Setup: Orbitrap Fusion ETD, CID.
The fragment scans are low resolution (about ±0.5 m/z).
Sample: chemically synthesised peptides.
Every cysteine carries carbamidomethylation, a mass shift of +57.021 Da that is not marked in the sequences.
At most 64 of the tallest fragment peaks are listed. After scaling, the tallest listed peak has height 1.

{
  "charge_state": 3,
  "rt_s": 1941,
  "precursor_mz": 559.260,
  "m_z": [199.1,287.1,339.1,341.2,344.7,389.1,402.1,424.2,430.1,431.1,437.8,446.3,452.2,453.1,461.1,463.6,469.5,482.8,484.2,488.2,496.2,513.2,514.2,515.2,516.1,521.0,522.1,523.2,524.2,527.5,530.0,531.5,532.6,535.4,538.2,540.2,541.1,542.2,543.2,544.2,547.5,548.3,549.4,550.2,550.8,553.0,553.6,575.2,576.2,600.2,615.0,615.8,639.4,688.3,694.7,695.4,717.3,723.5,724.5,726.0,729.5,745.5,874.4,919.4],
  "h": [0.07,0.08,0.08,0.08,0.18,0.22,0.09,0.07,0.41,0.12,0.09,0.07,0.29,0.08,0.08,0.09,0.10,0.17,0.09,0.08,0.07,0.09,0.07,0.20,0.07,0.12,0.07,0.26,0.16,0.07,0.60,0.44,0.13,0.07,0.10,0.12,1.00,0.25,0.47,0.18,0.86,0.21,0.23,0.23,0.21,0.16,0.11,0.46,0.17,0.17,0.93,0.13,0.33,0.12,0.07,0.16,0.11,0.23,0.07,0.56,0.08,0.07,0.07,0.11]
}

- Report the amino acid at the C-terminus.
  Glycine, symbol G.

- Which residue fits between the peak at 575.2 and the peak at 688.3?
  The difference is 113.1, which corresponds to leucine or isoleucine (L/I), residue mass 113.1.

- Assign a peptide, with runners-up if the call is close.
  1. ETGCLGPSWLPHHQG: 0.99

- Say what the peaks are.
  615.0 y11^2+ | 530.0 y9^2+ | 543.2 b5-H2O | 575.2 y5 | 430.1 b4-H2O | 723.5 y13^2+ | 344.7 y6^2+ | 544.2 b5-H2O isotope | 600.2 b6-H2O or b11^2+ | 482.8 y13^3+ | 576.2 y5 isotope | 688.3 y6 | 431.1 b4-H2O isotope | 553.6 precursor-H2O^3+ | 437.8 y7^2+ | 461.1 y4-NH3 | 341.2 y3 | 874.4 y7 | 694.7 y12^2+

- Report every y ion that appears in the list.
  y3, y5, y6, y7, y9, y11, y12 and y13.

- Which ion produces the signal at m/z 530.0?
  At m/z 530.0: y9^2+, corresponding to the last 9 residues (PSWLPHHQG), charge 2+.